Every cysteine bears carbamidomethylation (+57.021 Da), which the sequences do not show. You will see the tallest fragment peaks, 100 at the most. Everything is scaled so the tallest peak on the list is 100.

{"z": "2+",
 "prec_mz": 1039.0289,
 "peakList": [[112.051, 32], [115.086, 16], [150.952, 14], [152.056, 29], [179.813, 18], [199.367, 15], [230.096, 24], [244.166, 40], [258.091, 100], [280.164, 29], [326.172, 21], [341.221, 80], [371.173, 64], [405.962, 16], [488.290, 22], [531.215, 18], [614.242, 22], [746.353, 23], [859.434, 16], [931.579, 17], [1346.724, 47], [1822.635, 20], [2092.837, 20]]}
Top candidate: PCICTVPEVSSVFIFPPK, probable
Mods: only the fixed ones | Calculated monoisotopic mass: 2076.0424 Da | Mass error: +0.4 ppm | Measured neutral mass: 2076.043 Da
Peak annotations: a(2) at 230.096; y(2) at 244.166; b(2) at 258.091; internal VPE at 326.172; y(3) at 341.221; b(3) at 371.173; y(4) at 488.290; b(4) at 531.215; b(5)-H2O at 614.242; y(12) at 1346.724

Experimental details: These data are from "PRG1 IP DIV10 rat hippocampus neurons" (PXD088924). Sampled organism(s): Rattus norvegicus. Experimental condition: material: primary hippocampal neurons, immunoprecipitate; time: 10 days in vitro. Proteolysis was carried out with trypsin. Acquisition instrument: Q Exactive HF-X. Peaks come from MaxQuant's processed lists, in which most multiply charged fragments are given as 1+.